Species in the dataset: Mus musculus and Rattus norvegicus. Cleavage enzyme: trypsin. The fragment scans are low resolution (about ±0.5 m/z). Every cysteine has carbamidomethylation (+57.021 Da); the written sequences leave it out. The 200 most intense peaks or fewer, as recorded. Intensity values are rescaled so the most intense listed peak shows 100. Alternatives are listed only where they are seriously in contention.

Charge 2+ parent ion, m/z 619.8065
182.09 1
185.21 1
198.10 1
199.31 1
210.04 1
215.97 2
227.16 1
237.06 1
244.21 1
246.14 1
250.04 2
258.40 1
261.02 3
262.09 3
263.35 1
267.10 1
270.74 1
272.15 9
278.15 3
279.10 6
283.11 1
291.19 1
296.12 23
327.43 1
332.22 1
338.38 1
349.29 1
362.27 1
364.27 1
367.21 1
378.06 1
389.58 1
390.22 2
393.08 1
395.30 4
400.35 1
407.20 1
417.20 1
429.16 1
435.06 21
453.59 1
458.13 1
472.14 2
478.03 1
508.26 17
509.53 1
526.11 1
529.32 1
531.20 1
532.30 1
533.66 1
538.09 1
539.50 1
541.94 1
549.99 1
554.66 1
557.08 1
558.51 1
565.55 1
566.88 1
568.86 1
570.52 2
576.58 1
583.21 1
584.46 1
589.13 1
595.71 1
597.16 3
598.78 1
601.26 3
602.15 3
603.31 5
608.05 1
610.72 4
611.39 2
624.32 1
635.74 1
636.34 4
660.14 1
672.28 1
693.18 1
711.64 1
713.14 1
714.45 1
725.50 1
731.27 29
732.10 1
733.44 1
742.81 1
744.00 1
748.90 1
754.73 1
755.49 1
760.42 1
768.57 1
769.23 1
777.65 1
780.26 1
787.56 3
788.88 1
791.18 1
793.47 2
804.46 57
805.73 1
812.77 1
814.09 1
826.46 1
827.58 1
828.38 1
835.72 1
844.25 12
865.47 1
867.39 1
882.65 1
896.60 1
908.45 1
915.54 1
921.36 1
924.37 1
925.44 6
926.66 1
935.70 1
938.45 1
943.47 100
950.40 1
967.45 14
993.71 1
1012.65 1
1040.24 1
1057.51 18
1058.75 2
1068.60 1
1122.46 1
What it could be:
- DGVYPAQLVNY (99%)
PTMs: none
Formula: C57H83N13O18
Monoisotopic mass: 1237.5979 Da
Mass error: +0.4 ppm
Share of listed intensity explained: 79%
Bond coverage: 7 of 10
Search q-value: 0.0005
Observed mass: 1237.598 Da
Assignments: 272.15 (b3+) | 278.15 (y2-H2O+) | 279.10 (y2-NH3+) | 296.12 (y2+) | 395.30 (y3+) | 435.06 (b4+) | 508.26 (y4+) | 603.31 (b6+) | 610.72 (precursor-H2O++) | 636.34 (y5+) | 731.27 (b7+) | 732.10 (b7+ 13C) | 804.46 (y7+) | 844.25 (b8+) | 925.44 (b9-H2O+) | 943.47 (b9+) | 967.45 (y8+) | 1057.51 (b10+)